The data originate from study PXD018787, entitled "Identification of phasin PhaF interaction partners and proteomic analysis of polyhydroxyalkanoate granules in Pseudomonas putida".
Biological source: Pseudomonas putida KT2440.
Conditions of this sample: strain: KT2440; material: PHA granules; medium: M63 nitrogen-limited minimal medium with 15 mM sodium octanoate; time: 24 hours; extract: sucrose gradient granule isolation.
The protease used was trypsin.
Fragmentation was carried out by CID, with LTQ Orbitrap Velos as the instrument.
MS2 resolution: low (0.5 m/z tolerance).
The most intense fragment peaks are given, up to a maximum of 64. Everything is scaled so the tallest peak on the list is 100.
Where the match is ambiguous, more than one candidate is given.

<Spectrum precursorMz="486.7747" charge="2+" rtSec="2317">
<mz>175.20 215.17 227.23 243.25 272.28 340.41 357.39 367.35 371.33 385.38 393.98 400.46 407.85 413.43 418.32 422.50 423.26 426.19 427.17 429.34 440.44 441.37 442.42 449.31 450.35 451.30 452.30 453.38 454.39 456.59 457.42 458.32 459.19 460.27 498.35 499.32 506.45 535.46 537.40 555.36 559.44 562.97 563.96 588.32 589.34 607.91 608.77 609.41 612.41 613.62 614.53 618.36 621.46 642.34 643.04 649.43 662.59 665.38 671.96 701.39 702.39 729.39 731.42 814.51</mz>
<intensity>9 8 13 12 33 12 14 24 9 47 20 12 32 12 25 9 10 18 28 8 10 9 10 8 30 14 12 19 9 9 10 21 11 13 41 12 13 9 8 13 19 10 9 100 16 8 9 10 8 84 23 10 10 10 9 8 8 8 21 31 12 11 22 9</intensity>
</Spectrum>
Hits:
- SALLLGGE[Carbamidomethyl]R - 85%
- another sequence or form - 15%
Modifications: carbamidomethylation on E8; Calculated mass: 971.5400 Da; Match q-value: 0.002; Species: Pseudomonas putida; Observed mass: 971.535 Da
What each peak is:
- y1, 175.20
- y3, 418.32
- y5, 588.32
- y6, 701.39
- y7, 814.51
- y7 2+, 407.85
- b3, 272.28
- b4, 385.38
- b5, 498.35
- b6, 555.36
- b7, 612.41
- b6-H2O, 537.40
- b5 iso1, 499.32
- y5 iso1, 589.34
- y6 iso1, 702.39